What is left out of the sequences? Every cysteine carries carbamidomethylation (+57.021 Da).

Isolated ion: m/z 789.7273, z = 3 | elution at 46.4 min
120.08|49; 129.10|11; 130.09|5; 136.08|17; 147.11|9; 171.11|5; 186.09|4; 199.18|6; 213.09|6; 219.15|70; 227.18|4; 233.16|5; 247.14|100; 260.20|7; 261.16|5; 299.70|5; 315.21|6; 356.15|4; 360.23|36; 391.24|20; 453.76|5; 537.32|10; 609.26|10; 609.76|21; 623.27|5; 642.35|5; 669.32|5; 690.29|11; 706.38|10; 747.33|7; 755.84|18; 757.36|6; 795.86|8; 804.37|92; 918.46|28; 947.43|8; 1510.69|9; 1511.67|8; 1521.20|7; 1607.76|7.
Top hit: VFLLGQTPPEDNHPDLSDMLK as its M+1 isotope [0.90]
Molecular formula: C105H164N26O34S; Species: Homo sapiens; Residues whose order the peaks leave open: V1-F2, G5-T7, P9-H13, P14-D15, L16-D18
Assigned peaks: 120.08 -> imm. F, 129.10 -> y1-18, 130.09 -> y1-17, 147.11 -> y1, 171.11 -> int(LG), 186.09 -> int(GQ), 199.18 -> int(LL-28), 213.09 -> int(PD), 219.15 -> a2, 227.18 -> int(LL), 233.16 -> int(FL-28), 247.14 -> b2, 260.20 -> y2, 261.16 -> int(FL), 360.23 -> b3, 391.24 -> y3, 690.29 -> int(PPEDNH), 706.38 -> y6, 747.33 -> y13-17^2, 755.84 -> y13^2, 795.86 -> y14-17^2, 804.37 -> y14^2, 918.46 -> y8, 947.43 -> y17^2, 1510.69 -> y13, 1607.76 -> y14

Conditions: This one is from Homo sapiens. Digested with trypsin. Which fragmentation method? HCD.